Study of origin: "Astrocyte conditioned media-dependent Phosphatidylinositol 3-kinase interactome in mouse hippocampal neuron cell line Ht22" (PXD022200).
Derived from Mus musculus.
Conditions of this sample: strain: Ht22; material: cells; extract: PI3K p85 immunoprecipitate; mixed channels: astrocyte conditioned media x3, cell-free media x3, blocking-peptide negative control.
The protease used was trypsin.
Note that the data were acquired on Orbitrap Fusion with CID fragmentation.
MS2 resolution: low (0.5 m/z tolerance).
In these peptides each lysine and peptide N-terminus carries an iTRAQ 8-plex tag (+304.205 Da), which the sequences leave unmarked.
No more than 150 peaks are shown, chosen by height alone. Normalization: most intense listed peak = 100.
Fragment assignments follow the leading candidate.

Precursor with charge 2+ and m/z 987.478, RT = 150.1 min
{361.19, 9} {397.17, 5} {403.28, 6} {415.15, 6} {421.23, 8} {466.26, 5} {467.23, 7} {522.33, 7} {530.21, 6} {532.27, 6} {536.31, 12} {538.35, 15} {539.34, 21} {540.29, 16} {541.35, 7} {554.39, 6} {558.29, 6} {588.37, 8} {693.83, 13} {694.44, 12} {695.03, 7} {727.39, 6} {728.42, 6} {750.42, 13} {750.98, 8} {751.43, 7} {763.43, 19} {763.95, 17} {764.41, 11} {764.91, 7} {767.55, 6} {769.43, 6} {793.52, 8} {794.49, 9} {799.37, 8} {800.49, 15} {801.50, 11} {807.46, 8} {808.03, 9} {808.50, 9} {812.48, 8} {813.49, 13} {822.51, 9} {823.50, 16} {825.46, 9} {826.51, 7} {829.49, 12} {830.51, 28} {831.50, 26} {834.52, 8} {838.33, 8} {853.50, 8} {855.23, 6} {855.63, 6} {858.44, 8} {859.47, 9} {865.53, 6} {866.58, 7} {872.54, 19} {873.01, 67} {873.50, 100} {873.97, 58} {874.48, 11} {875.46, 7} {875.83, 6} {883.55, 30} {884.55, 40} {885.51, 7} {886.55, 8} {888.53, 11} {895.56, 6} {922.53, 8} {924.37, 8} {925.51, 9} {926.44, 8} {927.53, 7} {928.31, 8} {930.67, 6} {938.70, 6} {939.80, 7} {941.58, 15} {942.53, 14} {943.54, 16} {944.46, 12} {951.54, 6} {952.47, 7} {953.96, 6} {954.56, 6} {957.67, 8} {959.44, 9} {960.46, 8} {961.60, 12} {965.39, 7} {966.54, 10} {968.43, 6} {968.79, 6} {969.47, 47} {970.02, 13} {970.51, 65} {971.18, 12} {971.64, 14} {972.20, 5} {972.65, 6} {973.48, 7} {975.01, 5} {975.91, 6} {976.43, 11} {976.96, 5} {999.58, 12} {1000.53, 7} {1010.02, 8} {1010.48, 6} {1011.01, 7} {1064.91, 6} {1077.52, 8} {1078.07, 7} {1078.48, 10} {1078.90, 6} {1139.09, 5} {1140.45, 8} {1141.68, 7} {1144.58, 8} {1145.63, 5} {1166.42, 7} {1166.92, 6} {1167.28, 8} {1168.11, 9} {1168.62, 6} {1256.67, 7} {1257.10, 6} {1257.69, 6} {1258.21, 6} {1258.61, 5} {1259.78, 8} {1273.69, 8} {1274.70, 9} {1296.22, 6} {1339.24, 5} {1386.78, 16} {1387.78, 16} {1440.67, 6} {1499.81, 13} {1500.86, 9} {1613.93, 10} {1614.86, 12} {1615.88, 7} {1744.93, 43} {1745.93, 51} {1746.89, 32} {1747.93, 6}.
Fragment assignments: {"361.19": "y3 +MPN", "588.37": "y5 +LN", "830.51": "y7 +EI", "763.43": "b4", "834.52": "b5 +A", "1144.58": "b7 +FY", "1273.69": "b8 +E", "1386.78": "b9 +I", "1499.81": "b10 +L", "1613.93": "b11 +N", "1744.93": "b12 +M", "812.48": "y7-H2O", "813.49": "y7-NH3", "976.43": "y8-NH3", "1256.67": "b8-NH3", "1145.63": "b7+i", "1387.78": "b9+i", "1500.86": "b10+i", "1745.93": "b12+i"}
Proposed sequence: DQQSAFYEILNMPN
How sure: 0.90
PTMs: only the fixed ones; Monoisotopic mass: 1972.9507 Da; Bond coverage: 8 of 13; Source protein: Immunoglobulin G-binding protein A (spa, P38507); Species: Staphylococcus aureus; Measured neutral mass: 1972.941 Da; Peptide ends: one end was not made by the enzyme; Order not shown by the fragments: D1-S4, F6-Y7, P13-N14